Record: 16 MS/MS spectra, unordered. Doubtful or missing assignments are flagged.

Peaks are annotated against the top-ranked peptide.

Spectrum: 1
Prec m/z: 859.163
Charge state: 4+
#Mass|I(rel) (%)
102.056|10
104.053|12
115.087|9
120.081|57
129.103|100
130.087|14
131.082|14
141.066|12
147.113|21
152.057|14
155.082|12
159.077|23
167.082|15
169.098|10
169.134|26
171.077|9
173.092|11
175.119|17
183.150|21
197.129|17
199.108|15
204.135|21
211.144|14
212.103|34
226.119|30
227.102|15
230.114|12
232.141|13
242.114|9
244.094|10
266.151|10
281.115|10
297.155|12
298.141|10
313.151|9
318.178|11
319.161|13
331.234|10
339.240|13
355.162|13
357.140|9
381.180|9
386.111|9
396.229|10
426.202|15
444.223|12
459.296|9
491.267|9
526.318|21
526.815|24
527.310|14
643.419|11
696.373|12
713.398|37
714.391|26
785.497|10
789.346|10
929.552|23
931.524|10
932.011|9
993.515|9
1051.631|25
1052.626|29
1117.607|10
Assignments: {"129.103": "y1-H2O", "120.081": "imm(F)", "929.552": "y10", "147.113": "y1", "426.202": "b7++", "130.087": "y1-NH3", "104.053": "imm(M)", "643.419": "y6", "102.056": "imm(E)", "1117.607": "y12", "331.234": "y3", "785.497": "y8", "459.296": "y4"}
Candidate: HKTFYSSSAFSPSSETPEATSSGMGSAAALQALK
Est. probability: 60%
Runners-up: none close

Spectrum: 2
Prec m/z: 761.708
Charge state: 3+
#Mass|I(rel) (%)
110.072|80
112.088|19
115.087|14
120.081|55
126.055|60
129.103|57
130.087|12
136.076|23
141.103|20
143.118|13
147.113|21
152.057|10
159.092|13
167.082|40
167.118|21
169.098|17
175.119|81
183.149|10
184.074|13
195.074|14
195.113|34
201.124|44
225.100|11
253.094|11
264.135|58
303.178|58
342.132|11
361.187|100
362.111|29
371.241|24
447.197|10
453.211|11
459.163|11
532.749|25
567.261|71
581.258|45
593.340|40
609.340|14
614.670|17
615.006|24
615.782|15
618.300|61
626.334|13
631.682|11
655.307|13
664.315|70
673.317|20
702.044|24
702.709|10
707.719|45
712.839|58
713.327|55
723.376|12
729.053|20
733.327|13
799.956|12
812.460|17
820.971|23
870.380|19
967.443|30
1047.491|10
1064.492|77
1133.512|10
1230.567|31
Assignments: no assignments
Candidate: no confident match

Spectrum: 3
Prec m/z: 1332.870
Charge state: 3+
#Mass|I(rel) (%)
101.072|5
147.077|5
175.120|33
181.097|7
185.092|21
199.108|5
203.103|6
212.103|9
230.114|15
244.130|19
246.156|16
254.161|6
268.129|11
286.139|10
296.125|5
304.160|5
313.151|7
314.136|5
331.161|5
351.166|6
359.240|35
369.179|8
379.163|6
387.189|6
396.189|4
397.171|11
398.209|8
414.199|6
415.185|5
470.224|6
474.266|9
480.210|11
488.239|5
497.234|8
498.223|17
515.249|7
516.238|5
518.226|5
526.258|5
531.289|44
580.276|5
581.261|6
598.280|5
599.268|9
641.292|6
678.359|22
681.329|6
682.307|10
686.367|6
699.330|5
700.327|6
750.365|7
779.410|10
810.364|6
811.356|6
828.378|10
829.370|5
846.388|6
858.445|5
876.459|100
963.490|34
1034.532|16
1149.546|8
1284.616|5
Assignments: {"876.459": "y8", "531.289": "y5", "359.240": "y3", "963.490": "y9", "175.120": "y1", "678.359": "y6", "185.092": "internal-SP", "246.156": "y2", "1034.532": "y10", "230.114": "b2", "268.129": "internal-SPT-H2O", "286.139": "internal-SPT", "779.410": "y7", "212.103": "b2-H2O", "474.266": "y4", "1149.546": "y11", "181.097": "internal-PT-H2O", "515.249": "b5-H2O", "313.151": "b3-H2O", "846.388": "b8-H3PO4", "414.199": "b4-H2O", "203.103": "internal-TT", "641.292": "internal-PTAQQD", "101.072": "a1", "858.445": "y8-H2O", "415.185": "b4-NH3", "518.226": "internal-PTFGD", "314.136": "b3-NH3", "331.161": "b3", "199.108": "internal-PT"}
Candidate: QTTTTTT[Phospho]EPTAQQDQESNDNNDDDDDASPTFGDLAR isolated at M+2
Est. probability: 35%
Runners-up: QTTTTT[Phospho]TEPTAQQDQESNDNNDDDDDASPTFGDLAR isolated at M+2, 20%; QTTTTTTEPTAQQDQES[Phospho]NDNNDDDDDASPTFGDLAR isolated at M+2, 15%; QTTTTTTEPT[Phospho]AQQDQESNDNNDDDDDASPTFGDLAR isolated at M+2, 15%

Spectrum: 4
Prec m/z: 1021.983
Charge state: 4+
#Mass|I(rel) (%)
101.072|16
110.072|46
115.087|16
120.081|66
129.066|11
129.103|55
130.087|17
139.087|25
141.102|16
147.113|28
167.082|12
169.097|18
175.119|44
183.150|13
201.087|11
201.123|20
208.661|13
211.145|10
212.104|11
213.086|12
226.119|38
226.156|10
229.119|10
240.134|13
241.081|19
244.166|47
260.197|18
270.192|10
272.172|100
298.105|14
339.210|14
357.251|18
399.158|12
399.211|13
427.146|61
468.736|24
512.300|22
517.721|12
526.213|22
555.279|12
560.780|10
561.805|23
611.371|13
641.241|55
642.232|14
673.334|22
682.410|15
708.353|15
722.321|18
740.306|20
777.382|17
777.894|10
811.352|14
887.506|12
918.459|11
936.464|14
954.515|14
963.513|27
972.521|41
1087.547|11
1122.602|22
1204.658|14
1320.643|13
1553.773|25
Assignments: {"129.103": "y1-H2O", "110.072": "imm(H)", "147.113": "y1", "1553.773": "y13", "468.736": "b9-H3PO4++", "673.334": "b13-H3PO4++", "722.321": "b13++", "130.087": "y1-NH3", "777.382": "y13++", "101.072": "imm(Q)", "936.464": "b9-H3PO4", "339.210": "b3-H2O", "1320.643": "y23++", "517.721": "b9++", "270.192": "b2", "560.780": "b11-H3PO4++"}
Candidate: RLSSAQSHS[Phospho]PSPQPPPSVEEHTLPGIDQQQQQQQQK isolated at M+2
Est. probability: 20%
Runners-up: RLS[Phospho]SAQSHSPSPQPPPSVEEHTLPGIDQQQQQQQQK isolated at M+2, 15%; RLSSAQS[Phospho]HSPSPQPPPSVEEHTLPGIDQQQQQQQQK isolated at M+2, 15%; RLSS[Phospho]AQSHSPSPQPPPSVEEHTLPGIDQQQQQQQQK isolated at M+2, 10%

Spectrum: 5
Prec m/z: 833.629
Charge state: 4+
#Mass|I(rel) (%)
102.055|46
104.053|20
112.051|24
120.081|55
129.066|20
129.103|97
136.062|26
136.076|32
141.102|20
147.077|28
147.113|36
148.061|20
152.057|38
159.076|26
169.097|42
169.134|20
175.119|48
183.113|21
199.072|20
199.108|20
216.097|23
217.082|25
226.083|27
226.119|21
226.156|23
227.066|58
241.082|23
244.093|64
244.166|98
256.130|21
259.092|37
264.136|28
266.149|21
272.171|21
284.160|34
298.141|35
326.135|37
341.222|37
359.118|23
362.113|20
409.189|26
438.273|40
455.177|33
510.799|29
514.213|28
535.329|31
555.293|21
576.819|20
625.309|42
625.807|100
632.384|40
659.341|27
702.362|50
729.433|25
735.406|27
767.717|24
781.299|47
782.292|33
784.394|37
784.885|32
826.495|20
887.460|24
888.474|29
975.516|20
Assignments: {"244.166": "y2", "129.103": "y1-H2O", "244.093": "b3-H2O", "102.055": "imm(E)", "632.384": "y6", "438.273": "y4", "341.222": "y3", "147.113": "y1", "535.329": "y5", "510.799": "y10++", "147.077": "a2", "729.433": "y7", "226.156": "y2-H2O", "104.053": "imm(M)", "826.495": "y8"}
Candidate: SSSADQDVVMTGTDEHEKDPT[Phospho]PPPPPPPPPK isolated at M+1
Est. probability: 20%
Runners-up: SS[Phospho]SADQDVVMTGTDEHEKDPTPPPPPPPPPK isolated at M+1, 20%; SSS[Phospho]ADQDVVMTGTDEHEKDPTPPPPPPPPPK isolated at M+1, 20%; S[Phospho]SSADQDVVMTGTDEHEKDPTPPPPPPPPPK isolated at M+1, 10%

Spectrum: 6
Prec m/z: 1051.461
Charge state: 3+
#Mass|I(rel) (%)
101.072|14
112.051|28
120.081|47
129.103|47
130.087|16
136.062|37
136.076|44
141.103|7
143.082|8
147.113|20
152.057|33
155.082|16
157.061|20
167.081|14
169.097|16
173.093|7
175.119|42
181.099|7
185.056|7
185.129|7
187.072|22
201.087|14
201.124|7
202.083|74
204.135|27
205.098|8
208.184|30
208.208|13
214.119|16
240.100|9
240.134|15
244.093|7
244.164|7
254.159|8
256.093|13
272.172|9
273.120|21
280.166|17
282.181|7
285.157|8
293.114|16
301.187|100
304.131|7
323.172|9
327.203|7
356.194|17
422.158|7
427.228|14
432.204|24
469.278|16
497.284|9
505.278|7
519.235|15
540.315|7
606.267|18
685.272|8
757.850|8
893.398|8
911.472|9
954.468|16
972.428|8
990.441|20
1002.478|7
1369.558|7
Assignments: {"120.081": "imm(F)", "175.119": "y1", "432.204": "y3", "990.441": "y9", "606.267": "y5", "469.278": "b6", "519.235": "y4", "101.072": "imm(Q)", "972.428": "y9-H2O", "540.315": "b7", "185.129": "b2", "327.203": "b4"}
Candidate: LAAAAAAAGQDASSFSDITSTSS[Phospho]PSAESSPC[Carbamidomethyl]R isolated at M+1
Est. probability: 45%
Runners-up: LAAAAAAAGQDASSFSDITSTS[Phospho]SPSAESSPC[Carbamidomethyl]R isolated at M+1, 15%; LAAAAAAAGQDASSFSDITS[Phospho]TSSPSAESSPC[Carbamidomethyl]R isolated at M+1, 10%; LAAAAAAAGQDASSFSDITST[Phospho]SSPSAESSPC[Carbamidomethyl]R isolated at M+1, 10%

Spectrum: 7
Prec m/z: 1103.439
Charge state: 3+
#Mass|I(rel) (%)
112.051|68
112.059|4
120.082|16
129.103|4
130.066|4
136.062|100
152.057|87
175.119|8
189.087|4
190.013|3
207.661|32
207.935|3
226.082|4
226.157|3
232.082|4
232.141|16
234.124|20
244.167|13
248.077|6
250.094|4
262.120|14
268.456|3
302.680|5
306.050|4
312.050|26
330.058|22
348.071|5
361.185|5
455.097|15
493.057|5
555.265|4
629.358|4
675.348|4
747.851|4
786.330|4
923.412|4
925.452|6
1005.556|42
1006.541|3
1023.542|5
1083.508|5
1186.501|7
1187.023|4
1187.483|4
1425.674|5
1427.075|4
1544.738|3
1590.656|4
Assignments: {"234.124": "a2", "232.141": "y2", "120.082": "imm(F)", "262.120": "b2", "175.119": "y1", "1186.501": "y28-H3PO4++", "361.185": "y3", "1590.656": "y19", "555.265": "y5", "786.330": "y7"}
Candidate: NFTDTSTAPTTTGS[Phospho]PSASSSGGGGGGGGSC[Carbamidomethyl]AGHEGR isolated at M+1
Est. probability: 20%
Runners-up: NFTDTSTAPTTTGSPSASSSGGGGGGGGS[Phospho]C[Carbamidomethyl]AGHEGR isolated at M+1, 10%

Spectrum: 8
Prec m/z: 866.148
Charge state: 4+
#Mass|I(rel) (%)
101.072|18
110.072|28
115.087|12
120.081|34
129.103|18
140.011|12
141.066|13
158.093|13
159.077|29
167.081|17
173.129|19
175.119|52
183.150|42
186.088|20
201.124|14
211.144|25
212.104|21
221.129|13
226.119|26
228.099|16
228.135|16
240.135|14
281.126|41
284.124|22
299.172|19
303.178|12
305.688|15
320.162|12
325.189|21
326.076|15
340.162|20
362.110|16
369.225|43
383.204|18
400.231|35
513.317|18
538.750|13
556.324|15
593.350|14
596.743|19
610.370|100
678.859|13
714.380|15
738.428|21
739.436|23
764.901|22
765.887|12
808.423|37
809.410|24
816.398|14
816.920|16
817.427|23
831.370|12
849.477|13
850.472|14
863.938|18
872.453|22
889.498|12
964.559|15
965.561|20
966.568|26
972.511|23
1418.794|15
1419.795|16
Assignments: {"175.119": "y1", "808.423": "y16-H3PO4++", "400.231": "y3", "120.081": "imm(F)", "972.511": "y19-H3PO4++", "764.901": "y15-H3PO4++", "284.124": "internal-PAD", "872.453": "y17-H3PO4++", "325.189": "internal-VPQ", "299.172": "internal-AGLG", "101.072": "imm(Q)", "383.204": "y3-NH3", "228.135": "internal-GLG", "556.324": "y5", "714.380": "y14-H3PO4++", "678.859": "y13-H3PO4++", "158.093": "y1-NH3", "303.178": "y2"}
Candidate: FSGGSGPSSDSPADGLSLQSTAGNRYS[Phospho]AGLGVPQR isolated at M+1
Est. probability: 90%
Runners-up: none close
Residues the ladder does not order: F1-L30, G31-V32

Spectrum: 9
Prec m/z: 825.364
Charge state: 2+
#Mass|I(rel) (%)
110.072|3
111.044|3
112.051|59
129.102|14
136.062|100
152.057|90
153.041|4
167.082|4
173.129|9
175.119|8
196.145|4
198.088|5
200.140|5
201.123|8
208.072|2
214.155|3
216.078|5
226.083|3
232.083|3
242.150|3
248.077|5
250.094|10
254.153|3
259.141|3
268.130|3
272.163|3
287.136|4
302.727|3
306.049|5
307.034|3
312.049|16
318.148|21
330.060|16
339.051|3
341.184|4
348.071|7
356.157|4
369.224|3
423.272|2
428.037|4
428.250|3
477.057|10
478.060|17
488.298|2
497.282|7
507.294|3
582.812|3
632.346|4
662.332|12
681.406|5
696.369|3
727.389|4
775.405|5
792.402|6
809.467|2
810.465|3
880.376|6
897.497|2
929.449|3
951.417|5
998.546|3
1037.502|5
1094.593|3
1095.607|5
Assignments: {"173.129": "a2", "201.123": "b2", "175.119": "y1", "880.376": "y10-H3PO4", "951.417": "y11-H3PO4", "341.184": "b4-H2O", "254.153": "b3-H2O", "272.163": "b3"}
Candidate: TVASLQAGGSSSSSSS[Phospho]R isolated at M+1
Est. probability: 10%
Runners-up: TVASLQAGGSSSSSS[Phospho]SR isolated at M+1, 5%; TVASLQAGGSSSSS[Phospho]SSR isolated at M+1, 5%; TVASLQAGGSSSS[Phospho]SSSR isolated at M+1, 5%

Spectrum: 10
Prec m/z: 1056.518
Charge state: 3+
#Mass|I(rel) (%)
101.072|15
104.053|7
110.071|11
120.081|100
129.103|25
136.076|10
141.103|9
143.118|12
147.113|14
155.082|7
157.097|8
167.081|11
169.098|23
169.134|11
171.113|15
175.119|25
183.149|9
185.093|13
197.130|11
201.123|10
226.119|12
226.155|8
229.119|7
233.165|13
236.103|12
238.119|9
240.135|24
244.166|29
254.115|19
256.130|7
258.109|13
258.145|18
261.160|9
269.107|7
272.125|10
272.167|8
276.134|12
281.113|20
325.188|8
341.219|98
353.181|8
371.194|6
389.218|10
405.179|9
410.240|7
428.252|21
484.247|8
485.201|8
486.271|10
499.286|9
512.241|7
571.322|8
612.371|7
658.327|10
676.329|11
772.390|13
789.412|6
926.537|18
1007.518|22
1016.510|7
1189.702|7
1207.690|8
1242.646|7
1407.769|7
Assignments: {"120.081": "imm(F)", "341.219": "y3", "244.166": "y2", "129.103": "y1-H2O", "240.135": "internal-IGS-H2O", "169.098": "internal-PA", "428.252": "y4", "254.115": "internal-PSS-H2O", "926.537": "y9", "258.145": "internal-IGS", "171.113": "y3++", "101.072": "imm(Q)", "147.113": "y1", "185.093": "internal-PS", "258.109": "internal-QE", "233.165": "a2", "772.390": "b7-NH3", "276.134": "internal-FQ", "167.081": "internal-PS-H2O", "676.329": "b6", "658.327": "b6-H2O", "389.218": "b3", "201.123": "internal-IS", "272.125": "internal-PSS", "499.286": "y5", "141.103": "internal-PA-CO", "405.179": "internal-FQE", "261.160": "b2", "238.119": "internal-ASP-H2O", "353.181": "internal-ASPP", "157.097": "internal-PS-CO", "226.155": "y2-H2O", "104.053": "imm(M)", "410.240": "y4-H2O", "612.371": "y6", "256.130": "internal-ASP", "1407.769": "y14-H3PO4", "1189.702": "y12-H2O", "789.412": "b7", "371.194": "internal-PSSV"}
Candidate: LFQESAIGSADATPSSVMS[Phospho]PAISNILASPPK isolated at M+1
Est. probability: 80%
Runners-up: LFQESAIGSADAT[Phospho]PSSVMSPAISNILASPPK isolated at M+1, 5%

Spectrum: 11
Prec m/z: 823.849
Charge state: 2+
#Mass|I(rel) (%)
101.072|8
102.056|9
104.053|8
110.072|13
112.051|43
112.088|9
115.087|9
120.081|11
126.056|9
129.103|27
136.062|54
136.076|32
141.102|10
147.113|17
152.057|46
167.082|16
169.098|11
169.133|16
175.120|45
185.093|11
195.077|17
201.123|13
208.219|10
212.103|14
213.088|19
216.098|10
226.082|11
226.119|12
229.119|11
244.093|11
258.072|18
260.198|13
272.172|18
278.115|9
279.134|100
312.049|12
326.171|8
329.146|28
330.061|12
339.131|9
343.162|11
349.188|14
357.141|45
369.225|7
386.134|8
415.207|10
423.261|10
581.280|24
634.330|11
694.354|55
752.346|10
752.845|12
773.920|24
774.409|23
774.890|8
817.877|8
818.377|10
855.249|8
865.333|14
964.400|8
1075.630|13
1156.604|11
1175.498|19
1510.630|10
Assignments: {"175.120": "y1", "136.076": "imm(Y)", "1175.498": "y9", "865.333": "y6", "201.123": "a2", "229.119": "b2", "343.162": "b3", "112.088": "imm(R-NH3)", "102.056": "imm(E)", "964.400": "y7"}
Candidate: VENEPNVSY[Phospho]IC[Carbamidomethyl]SR
Est. probability: 35%
Runners-up: VENEPNVSYIC[Carbamidomethyl]S[Phospho]R, 15%; VENEPNVS[Phospho]YIC[Carbamidomethyl]SR, 10%

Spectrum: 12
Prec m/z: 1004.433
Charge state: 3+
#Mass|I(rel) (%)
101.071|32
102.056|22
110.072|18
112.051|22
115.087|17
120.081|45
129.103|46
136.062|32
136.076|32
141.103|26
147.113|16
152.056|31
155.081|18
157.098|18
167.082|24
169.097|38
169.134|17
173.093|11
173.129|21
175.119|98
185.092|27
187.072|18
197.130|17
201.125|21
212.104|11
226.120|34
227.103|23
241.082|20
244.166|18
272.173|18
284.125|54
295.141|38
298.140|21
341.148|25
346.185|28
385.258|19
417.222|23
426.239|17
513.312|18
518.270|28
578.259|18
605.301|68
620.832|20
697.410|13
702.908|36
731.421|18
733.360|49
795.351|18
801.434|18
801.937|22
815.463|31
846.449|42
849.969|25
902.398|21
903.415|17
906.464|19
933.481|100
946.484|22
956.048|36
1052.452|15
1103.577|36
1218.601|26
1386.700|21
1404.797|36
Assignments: {"933.481": "y9", "175.119": "y1", "605.301": "y6", "284.125": "internal-PAD", "733.360": "y7", "120.081": "imm(F)", "846.449": "y8", "1103.577": "y11", "101.071": "imm(Q)", "136.076": "imm(Y)", "346.185": "y3", "518.270": "y5", "1218.601": "y12", "341.148": "internal-PADG", "417.222": "y4", "102.056": "a1", "1386.700": "y14", "241.082": "b2-H2O", "578.259": "b4", "1052.452": "b10-H3PO4"}
Candidate: EEYRFS[Phospho]GGSGPSSDSPADGLSLQSTAGNR isolated at M+2
Est. probability: 35%
Runners-up: EEYRFSGGS[Phospho]GPSSDSPADGLSLQSTAGNR isolated at M+2, 30%; EEYRFSGGSGPSSDS[Phospho]PADGLSLQSTAGNR isolated at M+2, 15%

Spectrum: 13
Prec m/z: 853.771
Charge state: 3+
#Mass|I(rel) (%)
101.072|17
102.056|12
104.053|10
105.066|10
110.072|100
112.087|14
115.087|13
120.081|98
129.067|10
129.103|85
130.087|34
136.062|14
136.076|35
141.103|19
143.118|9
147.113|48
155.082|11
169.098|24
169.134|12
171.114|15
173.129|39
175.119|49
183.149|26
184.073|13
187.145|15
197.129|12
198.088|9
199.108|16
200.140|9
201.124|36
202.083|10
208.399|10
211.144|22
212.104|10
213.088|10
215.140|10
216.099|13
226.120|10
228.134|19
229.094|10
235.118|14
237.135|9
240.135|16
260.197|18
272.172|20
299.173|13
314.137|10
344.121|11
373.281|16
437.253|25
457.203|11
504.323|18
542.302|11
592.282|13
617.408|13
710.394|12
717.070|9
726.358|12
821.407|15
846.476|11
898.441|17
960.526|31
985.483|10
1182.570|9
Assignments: {"110.072": "imm(H)", "129.103": "y1-H2O", "147.113": "y1", "136.076": "imm(Y)", "130.087": "y1-NH3", "960.526": "y8", "437.253": "internal-SIVH", "260.197": "y2", "504.323": "y4", "373.281": "y3", "187.145": "y3++", "617.408": "y5", "344.121": "internal-NND", "846.476": "y7", "457.203": "internal-LNND", "104.053": "imm(M)"}
Candidate: ASKSIVHPSYNSNTLNNDIMLIK
Est. probability: 85%
Runners-up: none close
Residues the ladder does not order: A1-L15, N17-D18

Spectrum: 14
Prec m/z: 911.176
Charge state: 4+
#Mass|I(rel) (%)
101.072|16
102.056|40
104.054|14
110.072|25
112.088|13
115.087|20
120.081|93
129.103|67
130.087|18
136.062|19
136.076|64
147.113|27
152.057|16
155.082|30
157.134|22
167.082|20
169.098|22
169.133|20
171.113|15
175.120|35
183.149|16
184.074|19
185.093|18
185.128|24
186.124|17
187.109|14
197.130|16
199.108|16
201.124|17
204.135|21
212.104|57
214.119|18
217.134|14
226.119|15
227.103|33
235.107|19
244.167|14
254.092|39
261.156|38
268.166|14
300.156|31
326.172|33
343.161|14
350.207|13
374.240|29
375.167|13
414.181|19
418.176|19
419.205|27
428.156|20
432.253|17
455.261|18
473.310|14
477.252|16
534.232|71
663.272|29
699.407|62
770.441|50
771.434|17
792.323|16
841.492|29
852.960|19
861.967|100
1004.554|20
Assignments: {"120.081": "imm(F)", "129.103": "y1-H2O", "136.076": "imm(Y)", "699.407": "y7", "770.441": "y8", "102.056": "imm(E)", "261.156": "y3", "326.172": "internal-PEV", "300.156": "b3", "374.240": "y4", "147.113": "y1", "185.128": "b2", "157.134": "a2", "204.135": "y2", "1004.554": "y10", "130.087": "y1-NH3", "186.124": "y2-H2O", "473.310": "y5", "187.109": "y2-NH3", "104.054": "imm(M)", "350.207": "y7++", "375.167": "internal-PNY"}
Candidate: IADFGLS[Phospho]NIM[Oxidation]TDGNFLKTSC[Carbamidomethyl]GSPNYAAPEVIGGK isolated at M+1
Est. probability: 30%
Runners-up: IADFGLSNIM[Oxidation]TDGNFLKTSC[Carbamidomethyl]GS[Phospho]PNYAAPEVIGGK isolated at M+1, 25%; IADFGLSNIM[Oxidation]T[Phospho]DGNFLKTSC[Carbamidomethyl]GSPNYAAPEVIGGK isolated at M+1, 10%; IADFGLSNIM[Oxidation]TDGNFLKTS[Phospho]C[Carbamidomethyl]GSPNYAAPEVIGGK isolated at M+1, 10%

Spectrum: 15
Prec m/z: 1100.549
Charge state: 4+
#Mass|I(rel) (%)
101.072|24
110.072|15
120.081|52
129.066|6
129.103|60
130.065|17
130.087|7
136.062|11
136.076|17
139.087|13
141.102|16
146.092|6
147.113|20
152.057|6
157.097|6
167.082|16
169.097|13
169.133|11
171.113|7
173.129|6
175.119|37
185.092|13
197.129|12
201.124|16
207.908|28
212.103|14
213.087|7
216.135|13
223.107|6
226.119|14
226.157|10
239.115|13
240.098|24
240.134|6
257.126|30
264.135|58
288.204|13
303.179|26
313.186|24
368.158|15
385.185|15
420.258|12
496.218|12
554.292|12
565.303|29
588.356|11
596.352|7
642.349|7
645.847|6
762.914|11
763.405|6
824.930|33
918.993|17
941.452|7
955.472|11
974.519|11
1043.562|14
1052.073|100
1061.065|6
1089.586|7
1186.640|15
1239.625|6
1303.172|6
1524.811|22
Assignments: {"129.103": "y1-H2O", "120.081": "imm(F)", "565.303": "y5", "101.072": "imm(Q)", "313.186": "internal-PSK", "1524.811": "y15", "147.113": "y1", "918.993": "y18++", "201.124": "b2", "385.185": "b7-H2O++", "1186.640": "y11", "554.292": "internal-PSKPSG", "420.258": "internal-PPPK", "955.472": "b9", "762.914": "y15++", "974.519": "y9-H2O", "642.349": "y12++", "1089.586": "y10", "130.087": "y1-NH3", "1303.172": "y24++", "173.129": "a2"}
Candidate: VTS[Phospho]PPPKPAPTQQQQQQQQQQQPSKPSGPPPVAEKPSSFK isolated at M+1
Est. probability: 25%
Runners-up: VTS[Phospho]PPPKPAPTQQQ[Deamidated]QQQQQQQQPSKPSGPPPVAEKPSSFK, 10%; VTS[Phospho]PPPKPAPTQQ[Deamidated]QQQQQQQQQPSKPSGPPPVAEKPSSFK, 10%; VTS[Phospho]PPPKPAPTQQQQQ[Deamidated]QQQQQQPSKPSGPPPVAEKPSSFK, 10%

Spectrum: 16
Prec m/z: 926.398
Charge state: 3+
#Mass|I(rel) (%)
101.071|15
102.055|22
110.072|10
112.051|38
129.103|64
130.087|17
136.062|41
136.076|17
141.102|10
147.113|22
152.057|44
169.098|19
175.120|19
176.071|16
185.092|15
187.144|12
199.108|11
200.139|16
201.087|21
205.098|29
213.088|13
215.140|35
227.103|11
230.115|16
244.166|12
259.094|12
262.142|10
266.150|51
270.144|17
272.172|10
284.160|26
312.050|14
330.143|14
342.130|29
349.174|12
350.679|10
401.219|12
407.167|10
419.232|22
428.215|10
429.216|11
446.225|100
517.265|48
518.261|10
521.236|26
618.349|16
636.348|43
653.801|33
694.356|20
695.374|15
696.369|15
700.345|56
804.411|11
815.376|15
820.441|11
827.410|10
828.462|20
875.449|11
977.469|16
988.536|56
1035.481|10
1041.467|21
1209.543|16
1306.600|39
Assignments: {"129.103": "y1-H2O", "988.536": "y9", "147.113": "y1", "102.055": "imm(E)", "130.087": "y1-NH3", "618.349": "y5", "101.071": "imm(Q)", "820.441": "y7"}
Candidate: S[Phospho]DSNLSSSGDAGAAEETQPATTTLEQK isolated at M+2
Est. probability: 30%
Runners-up: SDS[Phospho]NLSSSGDAGAAEETQPATTTLEQK isolated at M+2, 5%; SDSNLS[Phospho]SSGDAGAAEETQPATTTLEQK isolated at M+2, 5%; SDSNLSSSGDAGAAEET[Phospho]QPATTTLEQK isolated at M+2, 5%

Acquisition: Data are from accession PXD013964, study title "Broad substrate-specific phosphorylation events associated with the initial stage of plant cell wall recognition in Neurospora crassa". Taxonomy: Neurospora crassa. The digesting enzyme was trypsin. Mass spectrometer: Q Exactive.